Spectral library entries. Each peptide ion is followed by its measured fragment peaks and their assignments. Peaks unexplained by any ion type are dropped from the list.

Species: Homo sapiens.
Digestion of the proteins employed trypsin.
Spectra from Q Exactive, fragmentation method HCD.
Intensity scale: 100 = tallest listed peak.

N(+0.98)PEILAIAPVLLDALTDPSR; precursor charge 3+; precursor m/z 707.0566
175.118 81 y_1
213.086 33 b_2
342.128 39 b_3
359.203 100 y_3
575.280 55 y_5
639.337 62 b_6
688.352 45 y_6
752.412 52 b_7
759.389 54 y_7
823.463 72 b_8
874.437 67 y_8
987.506 46 y_9
Match confidence: almost certain, 98%